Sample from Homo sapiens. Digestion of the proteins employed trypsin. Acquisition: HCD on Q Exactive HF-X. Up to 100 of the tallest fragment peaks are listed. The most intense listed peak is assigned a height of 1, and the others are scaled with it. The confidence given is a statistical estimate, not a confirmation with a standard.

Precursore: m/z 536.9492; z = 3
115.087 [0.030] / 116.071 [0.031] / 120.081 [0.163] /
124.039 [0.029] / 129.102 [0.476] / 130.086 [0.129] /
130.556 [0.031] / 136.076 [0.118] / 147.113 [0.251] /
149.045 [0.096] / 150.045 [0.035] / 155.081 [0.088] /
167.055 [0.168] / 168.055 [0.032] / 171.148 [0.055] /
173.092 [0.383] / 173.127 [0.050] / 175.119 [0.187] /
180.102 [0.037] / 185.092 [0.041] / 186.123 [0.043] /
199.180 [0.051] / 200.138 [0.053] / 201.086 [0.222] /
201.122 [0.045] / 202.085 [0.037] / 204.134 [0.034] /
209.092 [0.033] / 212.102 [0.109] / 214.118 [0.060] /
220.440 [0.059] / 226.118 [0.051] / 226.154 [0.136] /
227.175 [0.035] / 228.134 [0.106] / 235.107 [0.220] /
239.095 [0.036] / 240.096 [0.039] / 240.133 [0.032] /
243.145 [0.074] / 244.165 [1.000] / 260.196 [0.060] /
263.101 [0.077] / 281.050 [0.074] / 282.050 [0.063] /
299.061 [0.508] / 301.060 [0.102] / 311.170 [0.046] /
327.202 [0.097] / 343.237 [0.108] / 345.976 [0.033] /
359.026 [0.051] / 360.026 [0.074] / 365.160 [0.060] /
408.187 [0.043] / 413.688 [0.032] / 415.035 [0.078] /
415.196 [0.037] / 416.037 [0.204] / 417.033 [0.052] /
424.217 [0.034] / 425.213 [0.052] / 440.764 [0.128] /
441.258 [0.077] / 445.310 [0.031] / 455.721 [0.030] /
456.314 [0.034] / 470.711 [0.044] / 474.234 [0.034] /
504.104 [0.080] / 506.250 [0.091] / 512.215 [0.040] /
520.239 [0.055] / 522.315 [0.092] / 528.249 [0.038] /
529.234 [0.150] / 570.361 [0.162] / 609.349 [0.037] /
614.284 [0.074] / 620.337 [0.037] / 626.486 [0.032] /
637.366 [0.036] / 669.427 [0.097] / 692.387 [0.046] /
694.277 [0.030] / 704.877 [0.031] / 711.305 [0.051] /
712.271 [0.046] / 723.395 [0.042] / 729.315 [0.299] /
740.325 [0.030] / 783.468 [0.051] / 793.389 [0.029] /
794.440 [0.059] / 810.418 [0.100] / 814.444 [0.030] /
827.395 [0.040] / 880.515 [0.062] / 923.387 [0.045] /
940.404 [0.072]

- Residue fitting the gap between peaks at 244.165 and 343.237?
  The separation is 99.072, consistent with valine (V) at residue mass 99.068.

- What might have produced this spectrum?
  AENKGNDPNVNIVPK, 0.99

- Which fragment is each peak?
  244.165 -> y2, 129.102 -> y1-H2O, 173.092 -> a2, 729.315 -> b7, 147.113 -> y1, 201.086 -> b2, 570.361 -> y5, 226.154 -> y2-H2O, 130.086 -> y1-NH3, 440.764 -> y8²⁺, 343.237 -> y3, 327.202 -> int VNI, 669.427 -> y6, 614.284 -> b6, 940.404 -> b9, 880.515 -> y8, 365.160 -> b7²⁺, 520.239 -> b10²⁺, 425.213 -> b4-H2O, 711.305 -> b7-H2O, 783.468 -> y7, 311.170 -> int PNV, 923.387 -> b9-NH3, 470.711 -> b9²⁺, 637.366 -> int PNVNIV, 456.314 -> y4, 413.688 -> b8²⁺, 704.877 -> y13²⁺

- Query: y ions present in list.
  y1, y2, y3, y4, y5, y6, y7, y8 and y13.

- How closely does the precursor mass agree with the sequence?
  Calculated m/z 536.9495 implies an error of -0.6 ppm.

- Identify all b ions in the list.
  b2, b6, b7, b8, b9 and b10.

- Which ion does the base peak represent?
  What appears at m/z 244.165 is y2, namely the last 2 residues (PK), charge 1+.